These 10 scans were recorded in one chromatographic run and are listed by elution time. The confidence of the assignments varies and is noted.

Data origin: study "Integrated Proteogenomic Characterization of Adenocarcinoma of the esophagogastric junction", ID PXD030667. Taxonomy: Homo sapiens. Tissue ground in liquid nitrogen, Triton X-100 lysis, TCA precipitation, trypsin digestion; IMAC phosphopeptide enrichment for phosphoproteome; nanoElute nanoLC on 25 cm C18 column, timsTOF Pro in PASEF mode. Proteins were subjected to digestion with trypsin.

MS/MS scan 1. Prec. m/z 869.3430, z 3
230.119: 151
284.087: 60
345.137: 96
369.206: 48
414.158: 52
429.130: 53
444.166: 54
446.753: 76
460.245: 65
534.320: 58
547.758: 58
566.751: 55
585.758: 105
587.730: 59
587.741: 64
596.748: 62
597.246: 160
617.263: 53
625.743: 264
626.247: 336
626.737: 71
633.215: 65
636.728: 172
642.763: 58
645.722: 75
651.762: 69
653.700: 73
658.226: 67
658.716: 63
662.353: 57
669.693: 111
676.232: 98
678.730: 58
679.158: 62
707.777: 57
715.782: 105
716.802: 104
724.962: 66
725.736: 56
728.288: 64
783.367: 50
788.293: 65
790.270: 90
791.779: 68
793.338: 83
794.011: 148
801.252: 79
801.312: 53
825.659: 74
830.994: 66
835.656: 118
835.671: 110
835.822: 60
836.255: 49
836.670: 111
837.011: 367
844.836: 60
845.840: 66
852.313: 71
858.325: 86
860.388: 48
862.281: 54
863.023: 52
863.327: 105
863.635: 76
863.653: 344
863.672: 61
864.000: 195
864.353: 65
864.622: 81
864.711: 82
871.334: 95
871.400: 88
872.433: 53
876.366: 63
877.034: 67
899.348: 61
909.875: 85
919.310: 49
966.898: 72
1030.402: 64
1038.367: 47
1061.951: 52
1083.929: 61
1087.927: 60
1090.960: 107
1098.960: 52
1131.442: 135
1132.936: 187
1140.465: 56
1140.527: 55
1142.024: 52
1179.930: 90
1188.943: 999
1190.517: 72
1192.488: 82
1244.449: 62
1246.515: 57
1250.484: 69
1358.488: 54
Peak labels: 662.353 (y6); 587.730 (y10(2+)); 651.762 (y11(2+) +Q); 715.782 (y12(2+) +Q); 1030.402 (y17(2+)); 1087.927 (y18(2+) +D); 1131.442 (y19(2+) +S); 1188.943 (y20(2+) +D); 345.137 (b3 +TQD); 676.232 (b6 +SDE); 790.270 (b7 +N); 919.310 (b8 +E); 642.763 (y11-18(2+)); 835.822 (y14-17(2+)); 1179.930 (y20-18(2+)); 1244.449 (y21-17(2+)); 414.158 (b4-18); 658.226 (b6-18); 836.670 (precursor-98(3+)); 863.327 (precursor-18(3+)); 863.672 (precursor-17(3+))
Proposed peptide: TQDSDENEQEQQS[Phospho]DTEEGSNKK
Probability correct: 0.65
Lower-ranked matches: TQDSDENEQEQQSDT[Phospho]EEGSNKK, probability 0.20; TQDSDENEQEQQSDTEEGS[Phospho]NKK, probability 0.15
These differ only in where the modification sits.
Source protein: Protein phosphatase 1 regulatory subunit 12A (PPP1R12A, O14974) | Residues: 859-880 | Observed mass: 2605.007 Da

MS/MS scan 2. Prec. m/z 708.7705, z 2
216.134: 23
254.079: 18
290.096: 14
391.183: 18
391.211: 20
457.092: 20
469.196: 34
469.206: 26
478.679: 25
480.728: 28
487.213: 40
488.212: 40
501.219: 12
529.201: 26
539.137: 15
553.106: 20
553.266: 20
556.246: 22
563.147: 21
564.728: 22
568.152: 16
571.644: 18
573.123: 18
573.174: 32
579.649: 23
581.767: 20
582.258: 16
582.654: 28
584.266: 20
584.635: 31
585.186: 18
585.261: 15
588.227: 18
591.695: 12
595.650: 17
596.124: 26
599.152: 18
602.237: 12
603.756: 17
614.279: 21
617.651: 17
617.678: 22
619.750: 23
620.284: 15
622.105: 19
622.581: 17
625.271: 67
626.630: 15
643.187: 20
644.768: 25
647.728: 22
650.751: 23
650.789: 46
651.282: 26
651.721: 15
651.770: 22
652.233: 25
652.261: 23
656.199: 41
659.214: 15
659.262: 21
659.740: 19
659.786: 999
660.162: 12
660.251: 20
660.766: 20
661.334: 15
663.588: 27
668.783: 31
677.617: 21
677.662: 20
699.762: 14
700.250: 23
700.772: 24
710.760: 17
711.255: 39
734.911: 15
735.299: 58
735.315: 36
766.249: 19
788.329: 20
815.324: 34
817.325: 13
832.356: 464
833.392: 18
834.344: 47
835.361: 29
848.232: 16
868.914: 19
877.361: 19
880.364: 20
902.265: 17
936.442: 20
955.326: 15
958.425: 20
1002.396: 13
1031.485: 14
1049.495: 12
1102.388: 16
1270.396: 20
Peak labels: 735.299 (y6); 832.356 (y7 +P); 480.728 (y8(2+) +K); 625.271 (y11(2+) +SDS); 457.092 (b4); 585.186 (b5 +K); 815.324 (y7-17); 487.213 (b5-98); 568.152 (b5-17); 584.266 (b6-98); 659.786 (precursor-98(2+)); 699.762 (precursor-18(2+)); 700.250 (precursor-17(2+)); 216.134 (internal SK); 290.096 (internal SDS); 529.201 (internal PPSC[Carbamidomethyl]S)
Proposed peptide: S[Phospho]SDSKPPSC[Carbamidomethyl]SER
Probability correct: 0.30
Lower-ranked matches: -
Observed mass: 1415.526 Da

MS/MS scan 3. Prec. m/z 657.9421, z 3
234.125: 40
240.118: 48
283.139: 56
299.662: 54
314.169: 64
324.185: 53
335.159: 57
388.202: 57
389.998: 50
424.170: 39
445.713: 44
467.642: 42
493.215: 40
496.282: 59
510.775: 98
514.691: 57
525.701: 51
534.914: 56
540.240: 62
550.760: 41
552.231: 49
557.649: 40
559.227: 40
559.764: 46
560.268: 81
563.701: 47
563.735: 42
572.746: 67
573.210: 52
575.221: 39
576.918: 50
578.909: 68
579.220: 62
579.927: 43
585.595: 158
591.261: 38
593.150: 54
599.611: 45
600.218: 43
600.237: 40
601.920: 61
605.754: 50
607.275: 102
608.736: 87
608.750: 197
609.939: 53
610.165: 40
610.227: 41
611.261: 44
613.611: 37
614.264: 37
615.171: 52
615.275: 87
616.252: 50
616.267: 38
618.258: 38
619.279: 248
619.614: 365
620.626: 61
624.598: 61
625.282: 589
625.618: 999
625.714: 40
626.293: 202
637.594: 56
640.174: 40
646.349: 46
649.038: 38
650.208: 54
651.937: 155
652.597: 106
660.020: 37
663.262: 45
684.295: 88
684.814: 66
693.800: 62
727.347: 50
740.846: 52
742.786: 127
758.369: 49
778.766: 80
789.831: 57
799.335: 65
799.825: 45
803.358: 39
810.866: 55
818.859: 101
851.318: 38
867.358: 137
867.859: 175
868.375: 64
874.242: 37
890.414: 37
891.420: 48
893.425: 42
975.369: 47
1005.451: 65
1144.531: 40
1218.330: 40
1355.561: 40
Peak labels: 646.349 (y5); 388.202 (y6(2+) +E); 890.414 (y7 +D); 445.713 (y7(2+)); 1005.451 (y8 +D); 867.358 (y14(2+)); 778.766 (b13(2+)); 758.369 (y6-17); 789.831 (y13-18(2+)); 625.282 (precursor-98(3+)); 651.937 (precursor-18(3+)); 625.618 (precursor-98(3+)+i); 867.859 (y14(2+)+i)
Proposed peptide: THHLHS[Phospho]SSDDEDDRLK
Probability correct: 0.25
Lower-ranked matches: THHLHSS[Phospho]SDDEDDRLK, probability 0.05; THHLHSSS[Phospho]DDEDDRLK, probability 0.05
These differ only in where the modification sits.
Observed mass: 1970.804 Da

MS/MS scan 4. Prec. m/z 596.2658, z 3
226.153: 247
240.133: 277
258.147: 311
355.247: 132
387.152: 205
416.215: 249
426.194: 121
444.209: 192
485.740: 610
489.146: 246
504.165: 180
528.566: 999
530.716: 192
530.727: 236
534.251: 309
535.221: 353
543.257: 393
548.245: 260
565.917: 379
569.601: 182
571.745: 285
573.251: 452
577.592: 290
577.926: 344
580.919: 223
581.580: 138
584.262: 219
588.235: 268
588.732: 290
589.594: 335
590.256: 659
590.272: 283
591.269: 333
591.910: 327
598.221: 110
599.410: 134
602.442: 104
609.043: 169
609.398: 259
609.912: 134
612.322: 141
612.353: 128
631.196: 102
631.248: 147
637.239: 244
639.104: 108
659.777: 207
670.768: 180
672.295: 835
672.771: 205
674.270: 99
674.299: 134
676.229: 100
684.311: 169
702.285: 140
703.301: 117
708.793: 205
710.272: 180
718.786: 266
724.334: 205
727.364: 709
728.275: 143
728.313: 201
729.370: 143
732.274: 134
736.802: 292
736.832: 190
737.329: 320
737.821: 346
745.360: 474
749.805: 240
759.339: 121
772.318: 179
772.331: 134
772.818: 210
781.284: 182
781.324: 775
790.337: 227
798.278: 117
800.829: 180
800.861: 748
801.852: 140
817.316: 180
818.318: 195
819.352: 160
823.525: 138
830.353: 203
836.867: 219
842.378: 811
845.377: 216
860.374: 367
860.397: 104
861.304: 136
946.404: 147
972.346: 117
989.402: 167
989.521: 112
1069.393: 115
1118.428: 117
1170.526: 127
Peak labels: no ion series assigned
Proposed peptide: unknown
Observed mass: 1785.776 Da

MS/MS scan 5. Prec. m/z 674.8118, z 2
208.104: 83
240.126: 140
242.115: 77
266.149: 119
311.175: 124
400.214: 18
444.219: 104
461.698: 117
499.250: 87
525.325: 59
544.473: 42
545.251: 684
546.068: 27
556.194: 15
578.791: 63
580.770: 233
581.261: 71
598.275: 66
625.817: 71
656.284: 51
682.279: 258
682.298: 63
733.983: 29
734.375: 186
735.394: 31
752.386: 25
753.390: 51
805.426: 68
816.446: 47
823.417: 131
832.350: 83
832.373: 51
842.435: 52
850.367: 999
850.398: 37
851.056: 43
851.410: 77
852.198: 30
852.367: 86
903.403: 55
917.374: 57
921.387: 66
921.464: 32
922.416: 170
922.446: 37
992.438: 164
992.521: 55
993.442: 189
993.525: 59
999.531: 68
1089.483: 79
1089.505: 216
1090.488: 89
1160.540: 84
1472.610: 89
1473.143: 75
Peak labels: 682.279 (y6); 850.367 (y8 +PA); 992.438 (y10 +AA); 1089.505 (y11 +P); 545.251 (y11(2+)); 1160.540 (y12 +A); 580.770 (y12(2+)); 499.250 (b6); 400.214 (y4-98); 752.386 (y8-98); 832.350 (y8-18); 903.403 (y9-18); 242.115 (b3-18); 625.817 (precursor-98(2+)); 266.149 (internal PAP); 993.442 (y10+i)
Proposed peptide: STAPAAPAPSSS[Phospho]PK
Probability correct: 0.70
Lower-ranked matches: STAPAAPAPSS[Phospho]SPK, probability 0.20; STAPAAPAPS[Phospho]SSPK, probability 0.05
These differ only in where the modification sits.
Source protein: Zinc finger protein 592 (ZNF592, Q92610) | Residues: 669-682 | Observed mass: 1347.609 Da

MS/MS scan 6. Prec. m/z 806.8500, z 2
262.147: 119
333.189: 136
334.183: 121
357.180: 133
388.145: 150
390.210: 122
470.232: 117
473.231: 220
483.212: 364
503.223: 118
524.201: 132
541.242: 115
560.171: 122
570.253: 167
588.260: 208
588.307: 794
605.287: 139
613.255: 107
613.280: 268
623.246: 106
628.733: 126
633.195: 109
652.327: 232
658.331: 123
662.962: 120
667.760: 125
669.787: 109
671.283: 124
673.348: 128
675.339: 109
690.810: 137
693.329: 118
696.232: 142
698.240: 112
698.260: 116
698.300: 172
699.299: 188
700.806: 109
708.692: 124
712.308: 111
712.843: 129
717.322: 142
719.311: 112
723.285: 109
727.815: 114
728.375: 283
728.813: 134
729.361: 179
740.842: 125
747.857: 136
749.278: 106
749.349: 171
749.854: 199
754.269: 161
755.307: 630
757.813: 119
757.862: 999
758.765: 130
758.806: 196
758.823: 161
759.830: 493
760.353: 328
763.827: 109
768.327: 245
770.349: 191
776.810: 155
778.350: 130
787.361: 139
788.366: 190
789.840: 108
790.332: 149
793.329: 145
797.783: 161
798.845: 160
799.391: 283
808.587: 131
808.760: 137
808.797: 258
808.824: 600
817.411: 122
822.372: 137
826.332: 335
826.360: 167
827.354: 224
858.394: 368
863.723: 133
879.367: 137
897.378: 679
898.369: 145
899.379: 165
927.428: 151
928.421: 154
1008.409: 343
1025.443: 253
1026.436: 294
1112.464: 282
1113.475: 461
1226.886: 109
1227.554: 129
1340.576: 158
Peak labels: 262.147 (y2 +SR); 333.189 (y3 +A); 390.210 (y4 +G); 588.307 (y6 +PT); 755.307 (y7 +S[Phospho]); 826.332 (y8 +A); 897.378 (y9 +A); 1025.443 (y10 +Q); 1112.464 (y11 +S); 613.280 (y12(2+) +L); 1340.576 (y13 +D); 699.299 (y14(2+) +G); 727.815 (y15(2+) +G); 388.145 (b5); 588.260 (b7 +LS); 787.361 (b9 +QA); 858.394 (b10 +A); 728.375 (y8-98); 799.391 (y9-98); 879.367 (y9-18); 1008.409 (y10-17); 719.311 (y15-17(2+)); 483.212 (b6-18); 570.253 (b7-18); 698.300 (b8-18); 927.428 (b11-98); 757.862 (precursor-98(2+))
Proposed peptide: SAGGDLSQAAS[Phospho]PTGASR
Probability correct: 0.99
Lower-ranked matches: -
Precursor mass error: -2.2 ppm | Source protein: Synemin (SYNM, O15061) | Residues: 1153-1169 | Observed mass: 1611.685 Da

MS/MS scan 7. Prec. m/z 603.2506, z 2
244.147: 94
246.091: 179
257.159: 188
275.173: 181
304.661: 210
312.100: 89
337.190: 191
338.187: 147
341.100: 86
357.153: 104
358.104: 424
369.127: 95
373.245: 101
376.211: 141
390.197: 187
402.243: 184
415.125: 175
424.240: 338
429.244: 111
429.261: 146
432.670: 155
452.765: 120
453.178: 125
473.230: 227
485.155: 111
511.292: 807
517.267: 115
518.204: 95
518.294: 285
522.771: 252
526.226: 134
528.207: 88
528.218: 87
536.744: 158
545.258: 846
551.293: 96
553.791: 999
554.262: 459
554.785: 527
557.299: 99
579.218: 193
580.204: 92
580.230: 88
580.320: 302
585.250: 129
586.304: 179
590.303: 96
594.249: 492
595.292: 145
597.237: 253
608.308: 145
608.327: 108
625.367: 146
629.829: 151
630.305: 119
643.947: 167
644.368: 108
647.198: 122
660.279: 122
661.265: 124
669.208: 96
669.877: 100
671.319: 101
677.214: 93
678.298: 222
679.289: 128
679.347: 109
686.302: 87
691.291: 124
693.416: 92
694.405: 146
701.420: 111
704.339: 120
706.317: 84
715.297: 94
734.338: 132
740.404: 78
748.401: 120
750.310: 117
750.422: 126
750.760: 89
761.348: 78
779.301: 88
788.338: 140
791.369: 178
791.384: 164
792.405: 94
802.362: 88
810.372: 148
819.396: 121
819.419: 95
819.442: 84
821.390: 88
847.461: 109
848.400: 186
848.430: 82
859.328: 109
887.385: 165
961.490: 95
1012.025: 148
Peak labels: no ion series assigned
Proposed peptide: no confident match
Observed mass: 1204.487 Da

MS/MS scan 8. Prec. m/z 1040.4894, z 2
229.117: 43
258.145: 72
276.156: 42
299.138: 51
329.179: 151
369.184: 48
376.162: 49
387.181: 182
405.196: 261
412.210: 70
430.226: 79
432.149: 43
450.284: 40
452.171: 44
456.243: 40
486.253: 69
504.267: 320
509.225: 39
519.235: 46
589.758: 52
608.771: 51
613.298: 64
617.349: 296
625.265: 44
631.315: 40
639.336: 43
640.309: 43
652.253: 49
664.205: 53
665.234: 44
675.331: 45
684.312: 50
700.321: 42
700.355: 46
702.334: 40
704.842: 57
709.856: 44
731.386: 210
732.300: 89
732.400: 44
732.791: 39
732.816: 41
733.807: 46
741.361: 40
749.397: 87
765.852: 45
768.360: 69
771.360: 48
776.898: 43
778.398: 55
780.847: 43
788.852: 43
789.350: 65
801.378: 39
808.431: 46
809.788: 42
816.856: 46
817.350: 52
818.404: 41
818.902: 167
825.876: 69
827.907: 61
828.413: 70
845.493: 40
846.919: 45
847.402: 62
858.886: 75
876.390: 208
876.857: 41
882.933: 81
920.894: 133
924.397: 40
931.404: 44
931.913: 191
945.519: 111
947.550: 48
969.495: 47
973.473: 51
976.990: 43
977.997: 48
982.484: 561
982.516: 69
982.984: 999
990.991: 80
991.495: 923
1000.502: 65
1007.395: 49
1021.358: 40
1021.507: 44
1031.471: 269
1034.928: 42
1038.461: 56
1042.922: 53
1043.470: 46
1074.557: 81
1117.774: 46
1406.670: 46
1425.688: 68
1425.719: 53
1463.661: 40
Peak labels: 276.156 (y2 +EK); 405.196 (y3 +E); 504.267 (y4 +V); 617.349 (y5 +I); 731.386 (y6 +N); 945.519 (y8 +TL); 1074.557 (y9 +E); 825.876 (y14(2+)); 876.390 (y15(2+) +T); 329.179 (b3 +SLQ); 430.226 (b4 +T); 702.334 (b7 +QGS); 732.300 (b13(2+)); 788.852 (b14(2+) +I); 258.145 (y2-18); 387.181 (y3-18); 486.253 (y4-18); 816.856 (y14-18(2+)); 817.350 (y14-17(2+)); 931.404 (y16-18(2+)); 931.913 (y16-17(2+)); 412.210 (b4-18); 771.360 (b8-98); 519.235 (b10-98(2+)); 991.495 (precursor-98(2+)); 1031.471 (precursor-18(2+)); 229.117 (internal VE); 456.243 (internal NIVE); 789.350 (b14(2+)+i)
Proposed peptide: SLQTQGSS[Phospho]HETLNIVEEK
Probability correct: 0.85
Lower-ranked matches: SLQTQGS[Phospho]SHETLNIVEEK, probability 0.10
These differ only in where the modification sits.
Precursor mass error: +5.8 ppm | Source protein: Band 4.1-like protein 2 (EPB41L2, O43491) | Residues: 676-693 | Observed mass: 2078.964 Da

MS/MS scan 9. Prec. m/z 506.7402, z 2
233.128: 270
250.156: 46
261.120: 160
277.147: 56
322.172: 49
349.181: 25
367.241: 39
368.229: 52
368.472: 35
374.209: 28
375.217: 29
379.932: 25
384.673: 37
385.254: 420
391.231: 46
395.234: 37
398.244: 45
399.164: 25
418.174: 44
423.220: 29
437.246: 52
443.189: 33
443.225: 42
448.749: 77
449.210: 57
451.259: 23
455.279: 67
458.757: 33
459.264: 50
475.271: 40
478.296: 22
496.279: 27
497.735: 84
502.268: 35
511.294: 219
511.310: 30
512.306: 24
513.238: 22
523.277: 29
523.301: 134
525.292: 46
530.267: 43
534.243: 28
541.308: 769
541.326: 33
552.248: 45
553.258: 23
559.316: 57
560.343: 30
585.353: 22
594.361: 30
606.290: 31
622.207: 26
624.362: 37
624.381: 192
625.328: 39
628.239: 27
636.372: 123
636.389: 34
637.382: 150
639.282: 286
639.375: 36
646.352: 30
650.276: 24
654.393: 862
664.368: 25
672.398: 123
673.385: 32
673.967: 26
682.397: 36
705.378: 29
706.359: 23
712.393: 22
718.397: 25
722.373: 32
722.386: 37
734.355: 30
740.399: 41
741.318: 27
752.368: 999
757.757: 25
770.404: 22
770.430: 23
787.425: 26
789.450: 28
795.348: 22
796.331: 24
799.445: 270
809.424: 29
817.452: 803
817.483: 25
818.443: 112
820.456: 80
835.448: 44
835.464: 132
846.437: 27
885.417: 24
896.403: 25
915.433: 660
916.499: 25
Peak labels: 385.254 (y3 +PLR); 552.248 (y4 +S[Phospho]); 639.282 (y5 +S); 752.368 (y6 +L); 915.433 (y7 +Y); 261.120 (b2 +PY); 374.209 (b3 +L); 628.239 (b5 +SS[Phospho]); 367.241 (y3-18); 368.229 (y3-17); 534.243 (y4-18); 541.308 (y5-98); 654.393 (y6-98); 734.355 (y6-18); 817.452 (y7-98); 449.210 (y7-18(2+)); 443.225 (b4-18); 530.267 (b5-98); 740.399 (b7-98); 233.128 (a2); 497.735 (precursor-18(2+))
Proposed peptide: PYLSS[Phospho]PLR
Probability correct: 0.98
Lower-ranked matches: -
Precursor mass error: -13.0 ppm | Source protein: E1A-binding protein p400 (EP400, Q96L91) | Residues: 1272-1279 | Observed mass: 1011.466 Da

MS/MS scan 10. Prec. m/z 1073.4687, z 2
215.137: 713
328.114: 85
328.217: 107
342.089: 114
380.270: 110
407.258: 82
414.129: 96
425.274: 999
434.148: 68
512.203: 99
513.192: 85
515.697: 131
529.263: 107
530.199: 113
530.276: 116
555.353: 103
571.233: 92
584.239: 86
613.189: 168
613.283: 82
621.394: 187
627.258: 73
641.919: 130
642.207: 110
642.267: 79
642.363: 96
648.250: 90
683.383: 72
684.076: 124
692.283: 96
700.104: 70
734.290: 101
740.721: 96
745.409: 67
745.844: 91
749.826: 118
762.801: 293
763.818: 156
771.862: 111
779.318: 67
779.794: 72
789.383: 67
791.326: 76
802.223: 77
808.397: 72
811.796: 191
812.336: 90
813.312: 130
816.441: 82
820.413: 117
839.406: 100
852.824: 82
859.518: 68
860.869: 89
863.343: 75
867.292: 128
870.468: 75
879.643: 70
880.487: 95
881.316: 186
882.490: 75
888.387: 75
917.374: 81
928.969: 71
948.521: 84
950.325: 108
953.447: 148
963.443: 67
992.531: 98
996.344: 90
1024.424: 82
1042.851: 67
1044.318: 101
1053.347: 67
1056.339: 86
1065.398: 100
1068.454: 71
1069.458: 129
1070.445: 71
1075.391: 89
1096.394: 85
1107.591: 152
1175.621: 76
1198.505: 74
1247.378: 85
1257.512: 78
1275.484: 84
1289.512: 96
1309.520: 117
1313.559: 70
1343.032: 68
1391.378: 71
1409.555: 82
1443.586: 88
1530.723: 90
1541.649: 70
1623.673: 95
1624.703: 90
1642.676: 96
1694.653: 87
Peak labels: 215.137 (y2 +PV); 328.217 (y3 +L); 425.274 (y4 +P); 621.394 (y6 +PV); 530.199 (b5); 627.258 (b6 +P); 953.447 (b10-98); 1068.454 (b11-98); 1623.673 (b16-98); 328.114 (internal PDD)
Proposed peptide: T[Phospho]PPGPPPPDDDEDDPVPLPV
Probability correct: 0.90
Lower-ranked matches: -
Precursor mass error: +1.7 ppm | Source protein: Protein virilizer homolog (VIRMA, Q69YN4) | Residues: 184-203 | Observed mass: 2144.923 Da